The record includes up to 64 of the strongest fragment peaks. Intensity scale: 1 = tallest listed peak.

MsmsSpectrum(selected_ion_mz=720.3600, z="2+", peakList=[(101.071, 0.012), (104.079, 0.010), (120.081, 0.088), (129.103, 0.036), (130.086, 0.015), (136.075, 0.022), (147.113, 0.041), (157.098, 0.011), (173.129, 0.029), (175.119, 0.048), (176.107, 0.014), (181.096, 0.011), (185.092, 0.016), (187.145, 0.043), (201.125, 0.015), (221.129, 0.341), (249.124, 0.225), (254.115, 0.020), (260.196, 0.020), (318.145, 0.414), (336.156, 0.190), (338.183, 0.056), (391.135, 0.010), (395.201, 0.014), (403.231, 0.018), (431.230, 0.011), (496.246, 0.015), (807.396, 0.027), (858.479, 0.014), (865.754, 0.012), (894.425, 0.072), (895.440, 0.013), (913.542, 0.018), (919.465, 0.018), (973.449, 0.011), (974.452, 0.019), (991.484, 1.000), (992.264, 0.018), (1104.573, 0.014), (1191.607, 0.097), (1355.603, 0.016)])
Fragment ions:
mz,ion
175.119,y1
338.183,y2
807.396,y7
894.425,y8
991.484,y9
496.246,y9^2+
1104.573,y10
1191.607,y11
249.124,b2
336.156,b3
395.201,y7-H2O^2+
974.452,y9-NH3
318.145,b3-H2O
431.230,b4-H2O
221.129,a2
129.103,int GV-CO
157.098,int GV
173.129,int SL-CO
185.092,int PS
201.125,int SL
120.081,F immonium
136.075,Y immonium
Candidates:
1. TFSLPSSPGVEYR (confident)
Intensity explained: 89%
Measured neutral mass: 1438.705 Da
Order not fixed by the main ion series: T1-F2, S7-E11

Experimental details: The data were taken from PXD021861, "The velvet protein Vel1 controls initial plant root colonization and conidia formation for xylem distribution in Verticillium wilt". The sample under study is from Verticillium dahliae JR2. Sample conditions: strain: JR2; material: mycelium; medium: potato dextrose medium; time: 72 h growth; extract: GFP-Trap affinity pull-down. Protease for the digest: trypsin. Recorded on Q Exactive HF. Peaks come from MaxQuant's processed lists, in which most multiply charged fragments are given as 1+.